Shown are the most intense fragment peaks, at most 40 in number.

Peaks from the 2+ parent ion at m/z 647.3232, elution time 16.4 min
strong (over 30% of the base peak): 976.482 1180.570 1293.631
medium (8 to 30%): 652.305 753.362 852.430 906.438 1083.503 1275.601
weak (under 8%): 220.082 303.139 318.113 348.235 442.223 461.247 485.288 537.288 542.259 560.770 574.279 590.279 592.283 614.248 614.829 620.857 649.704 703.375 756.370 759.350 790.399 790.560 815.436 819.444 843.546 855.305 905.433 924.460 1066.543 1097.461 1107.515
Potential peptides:
* IPC(+57.02)AVTDYQAR - 99%
Modifications: carbamidomethylation on C3
Calculated mass: 1292.6183 Da
Precursor error: +10.4 ppm
Intensity explained: 39%
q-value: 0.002
Observed mass: 1292.632 Da
Residues whose order the peaks leave open: C3-A4, Y8-R11
Ion assignments: 537.29 (y4), 652.31 (y5), 753.36 (y6), 852.43 (y7), 1083.50 (y9), 542.26 (y9++), 1180.57 (y10), 442.22 (b4), 906.44 (y8-NH3)

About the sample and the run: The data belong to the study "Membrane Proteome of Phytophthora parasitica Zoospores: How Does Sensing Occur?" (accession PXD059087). Sample: Phytophthora nicotianae. Sample details: material: zoospore flagella membrane fraction; time: zoospore stage; medium: V8 liquid medium, then 2% water agar for 7 days, zoospores released in water; extract: membrane-enriched (Mem-PER), SDS-PAGE gel band in-gel tryptic digest. The enzyme used for digestion was trypsin. What were the spectra measured on? timsTOF Pro.